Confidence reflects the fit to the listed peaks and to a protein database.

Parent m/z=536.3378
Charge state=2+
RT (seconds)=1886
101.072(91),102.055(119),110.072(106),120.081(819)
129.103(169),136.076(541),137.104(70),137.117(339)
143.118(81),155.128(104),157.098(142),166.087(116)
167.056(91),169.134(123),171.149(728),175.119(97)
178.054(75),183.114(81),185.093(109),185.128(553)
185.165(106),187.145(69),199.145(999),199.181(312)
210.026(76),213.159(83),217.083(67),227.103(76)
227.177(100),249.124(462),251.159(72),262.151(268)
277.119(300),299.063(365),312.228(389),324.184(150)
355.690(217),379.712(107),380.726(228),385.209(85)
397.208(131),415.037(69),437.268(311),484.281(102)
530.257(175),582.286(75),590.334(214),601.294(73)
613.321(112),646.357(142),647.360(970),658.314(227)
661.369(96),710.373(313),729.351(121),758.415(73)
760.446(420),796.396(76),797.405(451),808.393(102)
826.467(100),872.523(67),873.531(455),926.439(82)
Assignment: VVIRSLTQR (60%)
Observed mass: 1070.661 Da
Marked peaks:
- 101.072: immonium Q
- 171.149: a2
- 175.119: y1
- 199.145: b2
- 312.228: b3
- 380.726: y6^2
- 437.268: y7^2
- 760.446: y6
- 873.531: y7

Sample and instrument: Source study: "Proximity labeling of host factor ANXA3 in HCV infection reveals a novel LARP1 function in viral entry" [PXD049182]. Sample conditions: organism: Homo sapiens; hepatitis C virus; strain: Huh7.5; material: cell lysate streptavidin pull-down; extract: biotinylated proteins, streptavidin enrichment, in-gel trypsin digest. Protease for the digest: trypsin. Instrument = Q Exactive; fragmentation = HCD.